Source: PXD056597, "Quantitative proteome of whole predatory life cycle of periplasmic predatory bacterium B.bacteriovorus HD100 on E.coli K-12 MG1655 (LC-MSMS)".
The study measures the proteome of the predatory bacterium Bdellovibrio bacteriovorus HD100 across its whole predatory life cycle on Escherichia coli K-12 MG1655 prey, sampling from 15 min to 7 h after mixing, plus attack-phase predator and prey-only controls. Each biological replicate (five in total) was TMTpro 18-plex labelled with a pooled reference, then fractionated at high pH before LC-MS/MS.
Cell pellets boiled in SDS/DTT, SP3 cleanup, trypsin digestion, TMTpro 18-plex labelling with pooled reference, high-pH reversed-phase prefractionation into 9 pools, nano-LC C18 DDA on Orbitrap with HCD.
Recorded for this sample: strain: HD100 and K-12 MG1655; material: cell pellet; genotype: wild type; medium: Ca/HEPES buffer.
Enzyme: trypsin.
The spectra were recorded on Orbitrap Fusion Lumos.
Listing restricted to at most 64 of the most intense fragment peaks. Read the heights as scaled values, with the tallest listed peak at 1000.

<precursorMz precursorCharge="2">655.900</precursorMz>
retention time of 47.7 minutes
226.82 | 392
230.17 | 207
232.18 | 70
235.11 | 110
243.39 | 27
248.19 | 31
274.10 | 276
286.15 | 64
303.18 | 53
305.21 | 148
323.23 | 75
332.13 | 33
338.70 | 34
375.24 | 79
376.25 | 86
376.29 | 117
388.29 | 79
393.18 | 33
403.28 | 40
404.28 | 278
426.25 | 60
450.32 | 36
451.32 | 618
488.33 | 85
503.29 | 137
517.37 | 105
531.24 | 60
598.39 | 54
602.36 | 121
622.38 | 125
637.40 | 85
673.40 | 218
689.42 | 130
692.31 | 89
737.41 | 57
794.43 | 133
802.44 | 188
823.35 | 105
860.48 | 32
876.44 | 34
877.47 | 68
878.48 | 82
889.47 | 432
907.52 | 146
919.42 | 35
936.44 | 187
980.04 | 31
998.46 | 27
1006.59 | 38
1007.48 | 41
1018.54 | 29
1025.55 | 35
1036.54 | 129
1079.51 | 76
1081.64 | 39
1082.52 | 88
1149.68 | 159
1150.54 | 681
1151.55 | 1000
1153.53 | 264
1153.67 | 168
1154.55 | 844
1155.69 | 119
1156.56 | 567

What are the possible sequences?
(tmtpro)-VIGDGNK(tmtpro)
Match confidence: near certain

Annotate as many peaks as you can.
{"305.21": "intact tag", "376.29": "a1", "404.28": "b1", "451.32": "y1", "517.37": "b2", "622.38": "y3", "689.42": "b4", "737.41": "y4", "794.43": "y5", "860.48": "b6", "907.52": "y6"}
Probably co-isolated: (tmtpro)-ALMGSNMQR [z=2] - y2 303.18, y6 692.31, y7 823.35, b6 878.48, y8 936.44